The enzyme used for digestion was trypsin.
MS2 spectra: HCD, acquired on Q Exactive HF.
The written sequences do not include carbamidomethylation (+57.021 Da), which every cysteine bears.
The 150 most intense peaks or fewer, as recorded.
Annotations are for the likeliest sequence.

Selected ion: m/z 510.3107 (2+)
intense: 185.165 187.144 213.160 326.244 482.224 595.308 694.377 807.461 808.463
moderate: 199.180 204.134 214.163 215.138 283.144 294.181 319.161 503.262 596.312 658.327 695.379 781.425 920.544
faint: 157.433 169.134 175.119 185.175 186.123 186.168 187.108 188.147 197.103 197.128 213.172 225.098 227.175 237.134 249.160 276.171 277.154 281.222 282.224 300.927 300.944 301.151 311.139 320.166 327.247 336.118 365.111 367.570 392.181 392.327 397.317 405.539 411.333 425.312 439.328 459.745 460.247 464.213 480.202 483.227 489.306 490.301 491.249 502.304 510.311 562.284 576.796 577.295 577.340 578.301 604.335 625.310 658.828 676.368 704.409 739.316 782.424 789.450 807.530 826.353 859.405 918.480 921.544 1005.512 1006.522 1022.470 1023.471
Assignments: 204.134 -> y2+, 319.161 -> y3+, 482.224 -> y4+, 595.308 -> y5+, 694.377 -> y6+, 807.461 -> y7+, 920.544 -> y8+, 213.160 -> b2+, 326.244 -> b3+, 425.312 -> b4+, 186.123 -> y2-H2O+, 187.108 -> y2-NH3+, 301.151 -> y3-H2O+, 464.213 -> y4-H2O+, 577.295 -> y5-H2O+, 676.368 -> y6-H2O+, 789.450 -> y7-H2O+, 185.165 -> a2+, 397.317 -> a4+, 510.311 -> precursor++, 199.180 -> internal LL-CO, 227.175 -> internal LL, 249.160 -> internal LY-CO, 277.154 -> internal LY, 336.118 -> internal YDG, 392.181 -> internal LYD, 439.328 -> internal LLVL, 489.306 -> internal LVLY, 491.249 -> internal VLYD, 186.168 -> a2+ isotope, 214.163 -> b2+ isotope, 320.166 -> y3+ isotope, 327.247 -> b3+ isotope, 483.227 -> y4+ isotope, 578.301 -> y5-H2O+ isotope, 596.312 -> y5+ isotope, 695.379 -> y6+ isotope, 808.463 -> y7+ isotope, 921.544 -> y8+ isotope
First choice: VLLVLYDGK
Posterior probability: 99%
Chemical formula: C49H82N10O13
Share of listed intensity explained: 78%
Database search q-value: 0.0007